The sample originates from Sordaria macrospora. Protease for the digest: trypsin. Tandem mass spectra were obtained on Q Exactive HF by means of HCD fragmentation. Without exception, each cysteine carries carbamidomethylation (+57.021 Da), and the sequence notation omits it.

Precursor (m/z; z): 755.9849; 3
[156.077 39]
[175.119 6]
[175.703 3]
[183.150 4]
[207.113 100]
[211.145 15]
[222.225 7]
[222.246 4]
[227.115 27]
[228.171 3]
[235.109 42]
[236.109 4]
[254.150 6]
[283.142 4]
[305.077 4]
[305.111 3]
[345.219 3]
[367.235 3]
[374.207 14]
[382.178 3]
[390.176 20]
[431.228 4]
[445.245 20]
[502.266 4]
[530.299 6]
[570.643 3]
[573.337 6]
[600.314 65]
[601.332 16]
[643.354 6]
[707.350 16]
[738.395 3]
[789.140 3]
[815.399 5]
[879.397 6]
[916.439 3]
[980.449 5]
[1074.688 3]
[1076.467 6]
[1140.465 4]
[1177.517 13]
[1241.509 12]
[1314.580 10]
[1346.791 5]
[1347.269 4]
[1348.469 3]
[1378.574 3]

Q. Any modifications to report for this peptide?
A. Yes. Mods: oxidation on M18.

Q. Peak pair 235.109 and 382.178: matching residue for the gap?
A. A residue mass of 147.068, that of phenylalanine (F), matches the observed gap of 147.069.

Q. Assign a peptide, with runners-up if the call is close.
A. AYFSCTSAHTCTGDGSAM(ox)VAR
Reliability: very high
Lower-ranked matches: -

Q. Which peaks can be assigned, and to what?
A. 175.119 -> y1, 207.113 -> a2, 235.109 -> b2, 345.219 -> y3, 382.178 -> b3, 643.354 -> y7-CH4SO, 707.350 -> y7, 815.399 -> y9-CH4SO, 879.397 -> y9, 980.449 -> y10, 1140.465 -> y11, 1177.517 -> y12-CH4SO, 1241.509 -> y12, 1314.580 -> y13-CH4SO, 1378.574 -> y13

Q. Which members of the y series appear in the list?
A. y1, y3, y7, y9, y10, y11, y12 and y13.